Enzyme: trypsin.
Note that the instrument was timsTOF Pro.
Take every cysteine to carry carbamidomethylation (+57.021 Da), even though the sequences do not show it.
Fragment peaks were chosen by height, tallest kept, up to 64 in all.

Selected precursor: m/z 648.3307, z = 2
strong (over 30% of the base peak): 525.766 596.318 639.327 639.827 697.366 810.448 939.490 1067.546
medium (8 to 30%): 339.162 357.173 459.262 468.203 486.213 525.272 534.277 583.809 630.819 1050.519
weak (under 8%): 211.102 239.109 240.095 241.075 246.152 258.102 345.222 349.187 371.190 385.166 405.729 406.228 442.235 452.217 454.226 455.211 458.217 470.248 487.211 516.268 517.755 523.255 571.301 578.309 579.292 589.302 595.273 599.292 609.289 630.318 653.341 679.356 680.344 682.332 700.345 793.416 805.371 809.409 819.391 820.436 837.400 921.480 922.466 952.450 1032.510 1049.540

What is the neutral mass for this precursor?
(m/z − 1.00728) × 2 = 1294.647 Da.

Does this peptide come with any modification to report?
Modifications to report: none.

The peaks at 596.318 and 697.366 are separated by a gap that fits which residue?
Measured gap 101.048 versus residue mass 101.048: a match to threonine (T).

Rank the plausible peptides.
{"EVQEITHNVAR": 0.99}

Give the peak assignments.
y6	697.37
y7	810.45
y8	939.49
y5	596.32
parent-H2O 2+ isotope	639.83
parent-H2O 2+	639.33
y9	1067.55
y4	459.26
y9 2+	534.28
b4	486.21
b3-H2O	339.16
b4-H2O	468.20
y9-H2O 2+	525.27
y10 2+	583.81
b3	357.17
y8-H2O	921.48
y6-NH3	680.34
y3	345.22
y6-H2O	679.36
y8 2+	470.25
y8-NH3	922.47
b5	599.29
b6-H2O	682.33
b7-H2O	819.39
b6	700.35
y2	246.15
a5	571.30
int QEI	371.19
y7-NH3	793.42
y5-NH3	579.29
y6 2+	349.19
y9-H2O	1049.54
a4	458.22
b2-H2O	211.10
int THNV	452.22
b7	837.40
y4-NH3	442.24
int TH	239.11
y7 2+	405.73
a7	809.41

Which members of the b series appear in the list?
b3, b4, b5, b6 and b7.

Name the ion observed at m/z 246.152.
You are looking at y2 at m/z 246.152, which corresponds to the last 2 residues (AR), charge 1+.